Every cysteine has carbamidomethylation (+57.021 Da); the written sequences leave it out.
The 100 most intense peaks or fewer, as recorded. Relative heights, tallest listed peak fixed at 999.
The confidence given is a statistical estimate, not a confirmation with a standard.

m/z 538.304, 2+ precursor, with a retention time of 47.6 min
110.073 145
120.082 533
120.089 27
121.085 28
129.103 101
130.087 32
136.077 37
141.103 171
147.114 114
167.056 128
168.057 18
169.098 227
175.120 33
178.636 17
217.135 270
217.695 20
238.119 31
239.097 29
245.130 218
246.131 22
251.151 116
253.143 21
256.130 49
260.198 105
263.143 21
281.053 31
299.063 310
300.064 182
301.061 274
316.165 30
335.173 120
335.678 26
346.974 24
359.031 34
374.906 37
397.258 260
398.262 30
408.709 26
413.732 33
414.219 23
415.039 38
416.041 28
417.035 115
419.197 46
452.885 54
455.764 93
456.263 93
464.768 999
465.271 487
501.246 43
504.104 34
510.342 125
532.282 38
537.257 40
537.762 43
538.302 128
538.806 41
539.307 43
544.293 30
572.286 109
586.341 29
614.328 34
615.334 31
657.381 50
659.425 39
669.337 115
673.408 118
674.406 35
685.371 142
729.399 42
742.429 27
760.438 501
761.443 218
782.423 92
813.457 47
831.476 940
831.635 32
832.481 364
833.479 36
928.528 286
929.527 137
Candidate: FPASYIHLK - 99%
Modifications: none
Elemental formula: C53H78N12O12
Share of listed intensity explained: 76%
Taxon: Homo sapiens
Observed mass: 1074.593 Da
Stretches of unproven order: none
Fragment assignments:
147.114: y1
260.198: y2
397.258: y3
510.342: y4
673.408: y5
760.438: y6
831.476: y7
928.528: y8
464.768: y8(2+)
245.130: b2
316.165: b3
408.709: b7(2+)
129.103: y1-18
130.087: y1-17
742.429: y6-18
813.457: y7-18
455.764: y8-18(2+)
217.135: a2
538.302: parent(2+)
141.103: int(PA-28)
169.098: int(PA)
238.119: int(PAS-18)
251.151: int(IH)
256.130: int(PAS)
419.197: int(PASY)
501.246: int(SYIH)
532.282: int(PASYI)
669.337: int(PASYIH)
110.073: imm(H)
120.082: imm(F)
136.077: imm(Y)
121.085: imm(F) iso1
246.131: b2 iso1
398.262: y3 iso1
456.263: y8-18(2+) iso1
465.271: y8(2+) iso1
538.806: parent(2+) iso1
539.307: parent(2+) iso2
674.406: y5 iso1
761.443: y6 iso1
832.481: y7 iso1
833.479: y7 iso2
929.527: y8 iso1

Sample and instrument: Sample: Homo sapiens. Which fragmentation method? HCD.